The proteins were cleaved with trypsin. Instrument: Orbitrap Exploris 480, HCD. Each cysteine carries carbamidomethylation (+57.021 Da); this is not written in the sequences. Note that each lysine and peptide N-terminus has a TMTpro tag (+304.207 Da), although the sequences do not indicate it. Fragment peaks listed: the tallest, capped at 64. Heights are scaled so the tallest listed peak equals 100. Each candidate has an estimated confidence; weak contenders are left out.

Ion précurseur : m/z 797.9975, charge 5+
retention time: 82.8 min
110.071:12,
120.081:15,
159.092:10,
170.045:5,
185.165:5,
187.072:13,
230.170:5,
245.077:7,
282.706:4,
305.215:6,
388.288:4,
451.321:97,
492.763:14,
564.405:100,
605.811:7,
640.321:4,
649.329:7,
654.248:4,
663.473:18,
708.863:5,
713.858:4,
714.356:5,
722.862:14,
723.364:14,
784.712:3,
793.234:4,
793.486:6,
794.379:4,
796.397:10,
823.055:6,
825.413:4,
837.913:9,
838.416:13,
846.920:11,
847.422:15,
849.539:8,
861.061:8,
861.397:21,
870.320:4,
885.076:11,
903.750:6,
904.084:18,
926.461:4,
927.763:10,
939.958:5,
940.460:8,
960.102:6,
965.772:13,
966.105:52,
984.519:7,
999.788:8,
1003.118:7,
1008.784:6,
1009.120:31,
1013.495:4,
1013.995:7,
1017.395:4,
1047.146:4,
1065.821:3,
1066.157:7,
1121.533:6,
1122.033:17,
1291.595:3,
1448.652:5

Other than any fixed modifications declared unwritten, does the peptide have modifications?
No.

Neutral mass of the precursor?
3984.951 Da, where the mass equals 5 times (m/z − 1.00728).

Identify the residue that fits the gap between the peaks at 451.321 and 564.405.
The distance between the peaks is 113.084, which fits the residue mass of leucine or isoleucine (L/I), 113.084.

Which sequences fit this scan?
RQHEEPESFFTWFTDHSDAGADELGEVIK (prob. 0.99)

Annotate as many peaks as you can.
451.321 → y1
564.405 → y2
282.706 → y2^2
663.473 → y3
849.539 → y5
984.519 → b5
492.763 → b5^2
605.811 → b7^2
649.329 → b8^2
722.862 → b9^2
796.397 → b10^2
846.920 → b11^2
939.958 → b12^2
1013.495 → b13^2
1121.533 → b15^2
861.061 → b18^3
903.750 → b20^3
965.772 → b22^3
1008.784 → b23^3
640.321 → b8-H2O^2
713.858 → b9-H2O^2
837.913 → b11-H2O^2
187.072 → internal-DA
245.077 → internal-DE
110.071 → immonium H
120.081 → immonium F
159.092 → immonium W
305.215 → tag ion
714.356 → b9-H2O^2 iso1
723.364 → b9^2 iso1
838.416 → b11-H2O^2 iso1
847.422 → b11^2 iso1
861.397 → b18^3 iso1
904.084 → b20^3 iso1
940.460 → b12^2 iso1
1013.995 → b13^2 iso1

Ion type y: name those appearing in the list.
y1, y2, y3 and y5.

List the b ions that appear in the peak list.
b5, b7, b8, b9, b10, b11, b12, b13, b15, b18, b20, b22 and b23.

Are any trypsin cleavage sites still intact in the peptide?
1; cleavage was missed after R1.